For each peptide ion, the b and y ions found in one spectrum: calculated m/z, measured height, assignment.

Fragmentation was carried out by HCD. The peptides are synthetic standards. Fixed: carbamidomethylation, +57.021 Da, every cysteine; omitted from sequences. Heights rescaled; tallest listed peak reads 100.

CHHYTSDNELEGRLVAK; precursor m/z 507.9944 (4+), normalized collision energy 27
147.1128 [19] [y1]; 218.0815 [5] [b3^2+]; 218.1499 [12] [y2]; 298.0968 [10] [b2]; 299.6132 [18] [b4^2+];
322.2161 [29] [y6^2+]; 350.1370 [42] [b5^2+]; 386.7374 [10] [y7^2+]; 393.6530 [8] [b6^2+]; 415.2262 [2] [y11^3+];
435.1558 [41] [b3]; 443.2794 [37] [y8^2+]; 444.2369 [3] [y12^3+]; 451.1665 [22] [b7^2+]; 477.9195 [2] [y13^3+];
507.8008 [56] [y9^2+]; 532.2739 [5] [y14^3+]; 533.8917 [8] [b13^3+]; 564.8222 [50] [y10^2+]; 571.5864 [10] [b14^3+];
572.7093 [44] [b9^2+]; 577.9602 [7] [y15^3+]; 598.2191 [13] [b4]; 604.6092 [5] [b15^3+]; 622.3357 [36] [y11^2+];
623.6465 [12] [y16^3+]; 628.2882 [3] [b16^3+]; 629.2513 [6] [b10^2+]; 643.4250 [8] [y6]; 665.8517 [100] [y12^2+];
693.7726 [2] [b11^2+]; 699.2668 [3] [b5]; 716.3755 [44] [y13^2+]; 772.4676 [12] [y7]; 797.9072 [5] [y14^2+];
800.3339 [2] [b13^2+]; 856.8759 [15] [b14^2+]; 885.5516 [6] [y8]; 901.3257 [5] [b7]; 906.4101 [3] [b15^2+];
1144.4113 [2] [b9]

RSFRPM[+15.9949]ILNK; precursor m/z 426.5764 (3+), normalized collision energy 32
131.0815 [1] [y2^2+]; 147.1128 [87] [y1]; 261.1557 [27] [y2]; 274.1586 [32] [b4^2+]; 322.6850 [13] [b5^2+];
366.2097 [8] [y6^2+]; 374.2398 [8] [y3]; 391.2088 [15] [b3]; 396.2027 [73] [b6^2+]; 452.7447 [84] [b7^2+];
487.3239 [3] [y4]; 509.2867 [97] [b8^2+]; 517.7944 [20] [y8^2+]; 547.3099 [10] [b4]; 561.3104 [4] [y9^2+];
566.3082 [100] [b9^2+]; 634.3593 [2] [y5]; 731.4120 [3] [y6]

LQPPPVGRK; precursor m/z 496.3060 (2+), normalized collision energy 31
147.1128 [7] [y1]; 242.1499 [27] [b2]; 278.6819 [9] [y5^2+]; 327.2083 [41] [y6^2+]; 375.7347 [100] [y7^2+];
556.3566 [20] [y5]; 653.4093 [19] [y6]; 750.4621 [93] [y7]